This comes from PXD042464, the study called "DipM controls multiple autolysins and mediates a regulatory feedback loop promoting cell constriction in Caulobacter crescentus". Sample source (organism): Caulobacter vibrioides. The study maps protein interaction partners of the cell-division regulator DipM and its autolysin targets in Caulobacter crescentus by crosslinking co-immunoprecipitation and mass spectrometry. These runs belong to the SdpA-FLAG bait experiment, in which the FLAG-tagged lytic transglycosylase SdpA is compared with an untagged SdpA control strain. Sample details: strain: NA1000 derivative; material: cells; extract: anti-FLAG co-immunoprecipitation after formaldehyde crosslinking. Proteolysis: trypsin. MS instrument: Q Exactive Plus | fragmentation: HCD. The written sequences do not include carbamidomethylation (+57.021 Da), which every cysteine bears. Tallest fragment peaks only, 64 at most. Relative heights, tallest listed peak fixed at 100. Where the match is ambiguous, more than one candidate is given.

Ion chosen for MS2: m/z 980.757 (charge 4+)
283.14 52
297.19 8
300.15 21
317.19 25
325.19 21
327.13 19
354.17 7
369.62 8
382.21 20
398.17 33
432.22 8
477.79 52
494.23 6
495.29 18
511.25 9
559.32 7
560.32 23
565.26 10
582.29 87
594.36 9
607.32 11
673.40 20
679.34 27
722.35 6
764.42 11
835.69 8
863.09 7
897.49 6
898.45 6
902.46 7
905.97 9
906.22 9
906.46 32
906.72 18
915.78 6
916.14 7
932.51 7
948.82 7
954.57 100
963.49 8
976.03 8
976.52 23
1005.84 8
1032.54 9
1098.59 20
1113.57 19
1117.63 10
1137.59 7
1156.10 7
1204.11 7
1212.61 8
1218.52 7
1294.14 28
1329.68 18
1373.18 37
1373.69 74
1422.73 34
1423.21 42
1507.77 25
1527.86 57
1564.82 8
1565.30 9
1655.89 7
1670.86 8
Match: ALDPNAPNIGIVSAYNDMLSAHQPLEAYPALIKDAAR, probability 0.99
Calculated mass: 3918.9938 Da; From protein: Phosphogluconate dehydratase (edd, A0A0H3CB86); Taxon: Caulobacter vibrioides; Measured neutral mass: 3918.999 Da
Interpreted peaks: internal PNA at 283.14, b3 at 300.15, y3 at 317.19, internal PNI at 325.19, internal DPN at 327.13, internal PNIG at 382.21, internal DPNA at 398.17, y4 at 432.22, y9(2+) at 477.79, b5-NH3 at 494.23, internal PNIGI at 495.29, b5 at 511.25, y10(2+) at 559.32, y5 at 560.32, b6-NH3 at 565.26, b6 at 582.29, internal PNIGIV at 594.36, internal PNAPNI at 607.32, y6 at 673.40, b7 at 679.34, y14(2+) at 764.42, y23(3+) at 863.09, y34(4+) at 905.97, y34(4+) iso1 at 906.22, b9 at 906.46, y25(3+) at 915.78, y17(2+) at 932.51, y26(3+) at 948.82, y9 at 954.57, b10 at 963.49, y18(2+) at 976.03, y31(3+) at 1113.57, y10 at 1117.63, y22-NH3(2+) at 1204.11, y22(2+) at 1212.61, y23(2+) at 1294.14, y24(2+) at 1329.68, y25(2+) at 1373.18, y25(2+) iso1 at 1373.69, y26(2+) at 1422.73, y28(2+) at 1507.77, y14 at 1527.86, y15 at 1655.89